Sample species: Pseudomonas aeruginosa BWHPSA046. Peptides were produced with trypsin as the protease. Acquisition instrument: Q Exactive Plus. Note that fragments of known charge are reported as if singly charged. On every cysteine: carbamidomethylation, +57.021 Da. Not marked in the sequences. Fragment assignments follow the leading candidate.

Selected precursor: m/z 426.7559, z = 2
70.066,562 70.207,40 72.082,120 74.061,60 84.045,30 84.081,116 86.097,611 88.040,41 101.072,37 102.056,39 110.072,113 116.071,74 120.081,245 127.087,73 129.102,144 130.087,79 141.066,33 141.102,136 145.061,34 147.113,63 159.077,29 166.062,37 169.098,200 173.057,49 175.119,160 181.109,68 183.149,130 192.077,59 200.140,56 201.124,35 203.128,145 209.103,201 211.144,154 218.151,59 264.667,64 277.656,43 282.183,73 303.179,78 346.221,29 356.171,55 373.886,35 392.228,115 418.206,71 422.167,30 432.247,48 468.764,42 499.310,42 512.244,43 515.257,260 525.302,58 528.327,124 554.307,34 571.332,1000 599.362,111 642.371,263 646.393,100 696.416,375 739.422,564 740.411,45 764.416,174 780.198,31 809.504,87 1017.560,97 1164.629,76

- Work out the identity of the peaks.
  imm. P (70.07) | imm. Q-NH3 (84.05) | imm. L/I (86.10) | imm. Q (101.07) | int PA-CO (141.10) | int PA (169.10) | y1 (175.12) | a2 (183.15) | b2 (211.14) | y4-NH3++ (277.66) | b3 (282.18) | y2 (346.22) | y4-NH3 (554.31) | y4 (571.33) | y5 (642.37) | y6 (739.42)

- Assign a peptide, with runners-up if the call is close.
  LPAPQK[Carbamyl]R
Reliability: 90%

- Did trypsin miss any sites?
  No missed cleavages.

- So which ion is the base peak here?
  The ion observed at m/z 571.332 is y4. It represents the last 4 residues (PQKR), charge 1+.